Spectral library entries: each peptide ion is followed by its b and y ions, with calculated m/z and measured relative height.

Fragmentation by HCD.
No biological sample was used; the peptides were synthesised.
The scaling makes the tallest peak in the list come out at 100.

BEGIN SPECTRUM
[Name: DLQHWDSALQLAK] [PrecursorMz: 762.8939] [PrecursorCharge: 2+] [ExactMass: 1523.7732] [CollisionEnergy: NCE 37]
Ion m/z, Relative intensity, ion
147.1128, 80, y1
218.1499, 100, y2
229.1183, 38, b2
331.2340, 55, y3
357.1768, 21, b3
441.6907, 5, b7(2+)
459.2926, 25, y4
477.2092, 16, b8(2+)
494.2358, 68, b4
533.7513, 5, b9(2+)
572.3766, 15, y5
584.8091, 20, y10(2+)
643.4138, 6, y6
680.3151, 32, b5
705.3804, 1, y12(2+)
730.4457, 20, y7
795.3420, 29, b6
845.4727, 31, y8
882.3741, 26, b7
953.4112, 65, b8
1031.5520, 32, y9
1066.4952, 41, b9
1168.6110, 15, y10
1194.5538, 21, b10
1307.6378, 2, b11
END SPECTRUM

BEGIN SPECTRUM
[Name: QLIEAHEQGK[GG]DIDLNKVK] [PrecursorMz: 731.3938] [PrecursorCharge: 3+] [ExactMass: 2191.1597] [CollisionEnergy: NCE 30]
Ion m/z, Relative intensity, ion
147.1128, 23, y1
242.1499, 39, b2
246.1812, 21, y2
355.2340, 10, b3
374.2762, 9, y3
472.7742, 5, y8(2+)
488.3191, 11, y4
593.8431, 6, y9(2+)
601.4032, 31, y5
622.3539, 11, y10(2+)
686.3832, 6, y11(2+)
716.4301, 39, y6
750.9045, 8, y12(2+)
819.4339, 39, y13(2+)
821.4152, 7, b7
829.5142, 24, y7
854.9525, 48, y14(2+)
919.4738, 58, y15(2+)
944.5411, 38, y8
976.0158, 100, y16(2+)
1006.4952, 27, b9
1023.5344, 4, b17(2+)
1032.5579, 18, y17(2+)
1186.6790, 4, y9
1243.7004, 12, y10
1500.8016, 4, y12
END SPECTRUM

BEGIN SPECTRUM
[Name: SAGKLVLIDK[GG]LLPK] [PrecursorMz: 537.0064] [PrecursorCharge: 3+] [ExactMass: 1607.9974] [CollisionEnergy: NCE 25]
Ion m/z, Relative intensity, ion
147.1128, 7, y1
159.0764, 11, b2
244.1656, 100, y2
335.2183, 9, b7(2+)
344.1928, 3, b4
356.7394, 5, y5(2+)
357.2496, 23, y3
391.7604, 5, b8(2+)
414.2529, 15, y6(2+)
449.2738, 3, b9(2+)
457.2769, 5, b5
470.3337, 13, y4
470.7949, 22, y7(2+)
527.3370, 8, y8(2+)
556.3453, 40, b6
570.3428, 6, b10(2+)
626.8848, 13, b11(2+)
669.4294, 85, b7
683.4268, 28, b12(2+)
712.4716, 13, y5
725.9714, 39, y12(2+)
731.9532, 4, b13(2+)
761.4900, 3, y13(2+)
782.5134, 34, b8
827.4985, 59, y6
897.5404, 8, b9
940.5826, 15, y7
1053.6666, 4, y8
END SPECTRUM

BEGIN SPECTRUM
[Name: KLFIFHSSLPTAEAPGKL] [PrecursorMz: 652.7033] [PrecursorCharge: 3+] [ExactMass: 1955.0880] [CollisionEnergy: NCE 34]
Ion m/z, Relative intensity, ion
132.1019, 8, y1
242.1863, 8, b2
260.1969, 19, y2
317.2183, 8, y3
389.2547, 6, b3
393.7367, 15, b6(2+)
414.2711, 100, y4
437.2527, 12, b7(2+)
442.2478, 26, y9(2+)
480.7687, 15, b8(2+)
485.3082, 31, y5
502.3388, 4, b4
537.3107, 7, b9(2+)
614.3508, 10, y6
636.3610, 3, b11(2+)
649.4072, 12, b5
654.3513, 4, y13(2+)
671.8795, 6, b12(2+)
685.3879, 17, y7
727.8856, 6, y14(2+)
736.4008, 4, b13(2+)
771.9194, 1, b14(2+)
784.4276, 1, y15(2+)
786.4356, 21, y8
857.9618, 6, y16(2+)
873.4981, 3, b7
883.4883, 37, y9
914.5038, 3, y17(2+)
960.5302, 8, b8
996.5724, 3, y10
1073.6143, 14, b9
1083.6045, 4, y11
1170.6365, 6, y12
END SPECTRUM

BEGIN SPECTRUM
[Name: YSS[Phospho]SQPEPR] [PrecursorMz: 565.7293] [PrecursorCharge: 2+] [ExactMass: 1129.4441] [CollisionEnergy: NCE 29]
Ion m/z, Relative intensity, ion
175.1190, 1, y1
249.6372, 2, y4(2+)
251.1026, 11, b2
272.1717, 30, y2
401.2143, 4, y3
418.1010, 3, b3
498.2671, 100, y4
626.3256, 8, y5
633.1916, 3, b5
713.3577, 13, y6
880.3560, 13, y7
967.3881, 6, y8
END SPECTRUM

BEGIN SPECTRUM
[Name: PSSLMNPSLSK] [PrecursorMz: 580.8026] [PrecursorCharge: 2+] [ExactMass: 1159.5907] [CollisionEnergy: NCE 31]
Ion m/z, Relative intensity, ion
147.1128, 13, y1
185.0921, 40, b2
234.1448, 24, y2
272.1241, 24, b3
347.2289, 10, y3
385.2082, 20, b4
434.2609, 5, y4
516.2487, 7, b5
531.3137, 75, y5
630.2916, 15, b6
645.3566, 38, y6
776.3971, 61, y7
814.3763, 2, b8
889.4811, 25, y8
927.4604, 2, b9
976.5132, 82, y9
1063.5452, 100, y10
END SPECTRUM

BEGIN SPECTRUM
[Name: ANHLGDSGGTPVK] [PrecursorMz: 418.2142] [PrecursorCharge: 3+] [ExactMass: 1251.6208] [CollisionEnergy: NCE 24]
Ion m/z, Relative intensity, ion
147.1128, 33, y1
172.1206, 12, y3(2+)
186.0873, 3, b2
222.6445, 6, y4(2+)
246.1812, 8, y2
304.6430, 18, b6(2+)
323.1462, 27, b3
323.1819, 20, y7(2+)
343.2340, 100, y3
348.1590, 18, b7(2+)
376.6697, 7, b8(2+)
405.1805, 3, b9(2+)
436.2303, 19, b4
444.2816, 21, y4
455.7043, 4, b10(2+)
493.2518, 19, b5
501.3031, 56, y5
504.2307, 1, b11(2+)
534.2776, 6, y11(2+)
558.3246, 97, y6
591.2991, 9, y12(2+)
608.2787, 45, b6
645.3566, 29, y7
695.3107, 12, b7
752.3322, 4, b8
760.3835, 4, y8
809.3536, 13, b9
817.4050, 4, y9
910.4013, 4, b10
930.4891, 2, y10
END SPECTRUM

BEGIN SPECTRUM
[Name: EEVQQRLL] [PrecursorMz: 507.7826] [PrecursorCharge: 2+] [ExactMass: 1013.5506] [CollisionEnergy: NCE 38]
Ion m/z, Relative intensity, ion
132.1019, 7, y1
245.1860, 4, y2
259.0925, 36, b2
329.2057, 1, y5(2+)
358.1609, 1, b3
401.2871, 27, y3
529.3456, 74, y4
657.4042, 100, y5
756.4727, 66, y6
770.3792, 3, b6
885.5153, 7, y7
END SPECTRUM

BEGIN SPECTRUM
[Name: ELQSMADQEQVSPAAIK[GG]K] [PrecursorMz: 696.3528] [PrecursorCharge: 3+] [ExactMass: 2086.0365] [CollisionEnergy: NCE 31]
Ion m/z, Relative intensity, ion
147.1128, 14, y1
243.1339, 6, b2
371.1925, 7, b3
371.2345, 35, y6(2+)
389.2507, 43, y2
414.7505, 11, y7(2+)
458.2245, 6, b4
502.3347, 20, y3
573.3719, 22, y4
644.4090, 16, y5
660.3021, 11, b6
741.4617, 100, y6
815.4169, 5, y14(2+)
828.4938, 91, y7
903.3876, 6, b8
927.5622, 29, y8
1032.4303, 5, b9
1055.6207, 13, y9
1160.4888, 5, b10
1184.6633, 9, y10
END SPECTRUM

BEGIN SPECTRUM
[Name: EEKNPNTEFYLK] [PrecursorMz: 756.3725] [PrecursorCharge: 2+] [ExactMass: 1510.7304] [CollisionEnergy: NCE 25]
Ion m/z, Relative intensity, ion
147.1128, 10, y1
259.0925, 4, b2
260.1969, 9, y2
387.1874, 8, b3
423.2602, 7, y3
501.2303, 32, b4
506.2609, 2, y8(2+)
545.2460, 1, b9(2+)
563.2824, 3, y9(2+)
570.3286, 8, y4
626.7776, 2, b10(2+)
627.3299, 40, y10(2+)
691.8512, 15, y11(2+)
699.3712, 4, y5
800.4189, 5, y6
813.3737, 1, b7
914.4618, 4, y7
942.4163, 2, b8
1011.5146, 100, y8
1089.4847, 3, b9
1125.5575, 44, y9
1252.5481, 4, b10
1365.6321, 5, b11
END SPECTRUM

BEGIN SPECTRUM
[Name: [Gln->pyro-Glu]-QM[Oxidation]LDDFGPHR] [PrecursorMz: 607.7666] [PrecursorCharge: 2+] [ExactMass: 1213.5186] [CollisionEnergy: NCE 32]
Ion m/z, Relative intensity, ion
175.1190, 40, y1
259.0747, 88, b2
307.1639, 9, y5(2+)
312.1779, 10, y2
364.6774, 9, y6(2+)
372.1588, 24, b3
409.2306, 43, y3
422.1908, 12, y7(2+)
466.2521, 100, y4
478.7329, 16, y8(2+)
487.1857, 17, b4
552.2505, 1, y9(2+)
602.2126, 22, b5
613.3205, 74, y5
728.3475, 46, y6
806.3026, 2, b7
843.3744, 50, y7
956.4584, 22, y8
1040.4142, 2, b9
END SPECTRUM